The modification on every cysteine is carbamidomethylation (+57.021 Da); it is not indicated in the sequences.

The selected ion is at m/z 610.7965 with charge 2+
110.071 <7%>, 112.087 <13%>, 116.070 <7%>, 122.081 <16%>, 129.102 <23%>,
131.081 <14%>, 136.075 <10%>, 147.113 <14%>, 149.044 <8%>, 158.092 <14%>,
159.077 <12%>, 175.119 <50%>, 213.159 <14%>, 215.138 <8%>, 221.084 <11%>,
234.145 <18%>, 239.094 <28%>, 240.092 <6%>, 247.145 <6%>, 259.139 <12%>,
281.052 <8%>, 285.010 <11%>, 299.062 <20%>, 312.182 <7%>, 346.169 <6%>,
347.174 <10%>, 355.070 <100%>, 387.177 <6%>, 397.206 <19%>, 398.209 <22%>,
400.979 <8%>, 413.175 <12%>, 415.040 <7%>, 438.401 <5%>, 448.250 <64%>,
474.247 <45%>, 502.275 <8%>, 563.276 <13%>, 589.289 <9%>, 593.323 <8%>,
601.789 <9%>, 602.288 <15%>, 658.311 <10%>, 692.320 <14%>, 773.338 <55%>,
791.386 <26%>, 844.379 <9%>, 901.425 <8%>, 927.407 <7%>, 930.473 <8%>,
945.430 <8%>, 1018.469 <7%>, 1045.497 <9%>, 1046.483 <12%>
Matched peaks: y1 +R (175.119); y4 +ATT (448.250); y5 +D (563.276); y6 +E (692.320); y7 +V (791.386); y8^2 +R (474.247); b2 +SA (159.077); b6 (658.311); b7 +D (773.338); b7^2 (387.177); b8 +A (844.379); b9 +T (945.430); b10 +T (1046.483); y1-NH3 (158.092); y2-NH3 (259.139); y8-NH3 (930.473); y9-NH3 (1045.497); b4-NH3 (413.175); b9-H2O (927.407); a2 (131.081); precursor-H2O^2 (601.789); precursor-NH3^2 (602.288); R-NH3 immonium (112.087)
Potential peptides:
  SADRVEDATTR (99%)
Mods: none | Formula: C47H81N17O21 | Precursor mass error: -0.7 ppm | Explained intensity: 50%

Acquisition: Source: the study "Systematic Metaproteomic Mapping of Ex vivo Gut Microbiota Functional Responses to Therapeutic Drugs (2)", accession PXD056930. Sample details: organism: human gut metagenome; material: feces (ex vivo cultured gut microbiota). The digestion used trypsin. Instrument: Orbitrap Exploris 480 (fragmentation by HCD).